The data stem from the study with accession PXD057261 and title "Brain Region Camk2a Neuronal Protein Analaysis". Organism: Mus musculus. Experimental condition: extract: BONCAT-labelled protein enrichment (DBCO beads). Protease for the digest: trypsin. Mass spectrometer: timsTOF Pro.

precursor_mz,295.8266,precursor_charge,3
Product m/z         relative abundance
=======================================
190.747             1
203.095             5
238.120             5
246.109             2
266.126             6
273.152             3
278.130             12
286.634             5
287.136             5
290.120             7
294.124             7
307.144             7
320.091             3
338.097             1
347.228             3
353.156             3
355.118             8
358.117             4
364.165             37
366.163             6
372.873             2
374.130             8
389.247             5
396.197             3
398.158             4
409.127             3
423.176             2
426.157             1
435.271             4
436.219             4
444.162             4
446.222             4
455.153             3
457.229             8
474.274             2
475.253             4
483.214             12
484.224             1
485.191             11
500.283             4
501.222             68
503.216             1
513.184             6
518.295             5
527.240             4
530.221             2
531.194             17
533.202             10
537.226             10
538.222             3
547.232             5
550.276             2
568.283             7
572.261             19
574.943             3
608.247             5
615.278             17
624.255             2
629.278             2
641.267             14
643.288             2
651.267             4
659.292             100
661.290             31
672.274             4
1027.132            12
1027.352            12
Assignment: IISAHGC[Carbamidomethyl]K, 99%
Modified residues: carbamidomethylation on C7; Molecular formula: C37H64N12O11S; Explained intensity: 47%; Organism: Mus musculus; Precursor neutral mass: 884.458 Da
Fragment ions: 659.292 -> y6+ | 501.222 -> y4+ | 364.165 -> y3+ | 572.261 -> y5+ | 483.214 -> y4-H2O+ | 355.118 -> internal HGC[Carbamidomethyl] | 290.120 -> y2-NH3+ | 307.144 -> y2+ | 266.126 -> internal AHG | 286.634 -> y5++ | 353.156 -> internal SAHG | 426.157 -> internal AHGC[Carbamidomethyl]